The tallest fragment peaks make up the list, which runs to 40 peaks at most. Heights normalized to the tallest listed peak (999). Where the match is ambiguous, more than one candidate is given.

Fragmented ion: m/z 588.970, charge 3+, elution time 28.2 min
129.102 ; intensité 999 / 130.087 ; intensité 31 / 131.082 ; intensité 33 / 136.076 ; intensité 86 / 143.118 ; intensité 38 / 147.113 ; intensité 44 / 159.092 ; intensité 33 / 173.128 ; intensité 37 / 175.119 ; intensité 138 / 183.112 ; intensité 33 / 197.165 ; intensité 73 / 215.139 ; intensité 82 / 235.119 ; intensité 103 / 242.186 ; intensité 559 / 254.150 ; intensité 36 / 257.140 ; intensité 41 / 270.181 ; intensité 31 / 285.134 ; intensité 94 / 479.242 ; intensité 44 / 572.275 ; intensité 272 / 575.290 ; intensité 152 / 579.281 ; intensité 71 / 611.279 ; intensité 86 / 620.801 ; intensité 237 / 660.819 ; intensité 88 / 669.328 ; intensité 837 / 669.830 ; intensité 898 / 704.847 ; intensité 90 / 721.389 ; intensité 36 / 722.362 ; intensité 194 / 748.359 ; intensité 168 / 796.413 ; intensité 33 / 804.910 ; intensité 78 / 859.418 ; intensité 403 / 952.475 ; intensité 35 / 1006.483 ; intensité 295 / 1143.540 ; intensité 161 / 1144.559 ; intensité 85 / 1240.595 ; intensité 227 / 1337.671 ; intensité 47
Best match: [+57.0215]-VLSAPPHFHFGQTNR 0.85
Calculated monoisotopic mass: 1763.8856 Da
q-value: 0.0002
Protein's organism: Homo sapiens
Annotation:
129.102 ; intensité 999 a1+ / 130.087 ; intensité 31 n/a / 131.082 ; intensité 33 n/a / 136.076 ; intensité 86 n/a / 143.118 ; intensité 38 n/a / 147.113 ; intensité 44 n/a / 159.092 ; intensité 33 n/a / 173.128 ; intensité 37 n/a / 175.119 ; intensité 138 y1+ / 183.112 ; intensité 33 n/a / 197.165 ; intensité 73 n/a / 215.139 ; intensité 82 n/a / 235.119 ; intensité 103 int(PH) / 242.186 ; intensité 559 a2+ / 254.150 ; intensité 36 n/a / 257.140 ; intensité 41 int(HF-CO) / 270.181 ; intensité 31 b2+ / 285.134 ; intensité 94 int(HF) / 479.242 ; intensité 44 int(PPHF) / 572.275 ; intensité 272 y9++ / 575.290 ; intensité 152 y5+ / 579.281 ; intensité 71 n/a / 611.279 ; intensité 86 n/a / 620.801 ; intensité 237 y10++ / 660.819 ; intensité 88 y11-NH3++ / 669.328 ; intensité 837 y11++ / 669.830 ; intensité 898 y11++ 13C / 704.847 ; intensité 90 y12++ / 721.389 ; intensité 36 n/a / 722.362 ; intensité 194 y6+ / 748.359 ; intensité 168 y13++ / 796.413 ; intensité 33 n/a / 804.910 ; intensité 78 y14++ / 859.418 ; intensité 403 y7+ / 952.475 ; intensité 35 n/a / 1006.483 ; intensité 295 y8+ / 1143.540 ; intensité 161 y9+ / 1144.559 ; intensité 85 n/a / 1240.595 ; intensité 227 y10+ / 1337.671 ; intensité 47 n/a

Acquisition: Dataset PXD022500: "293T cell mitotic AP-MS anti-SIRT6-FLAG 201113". Sample origin: Homo sapiens. Conditions of this sample: strain: HEK293T; material: cells; treatment: paclitaxel (mitotic arrest); time: mitosis; medium: DMEM with 10% fetal bovine serum; extract: anti-FLAG immunoprecipitation, in-gel digest. Digestion was done with trypsin. Fragment spectra were generated by HCD and measured on Q Exactive HF.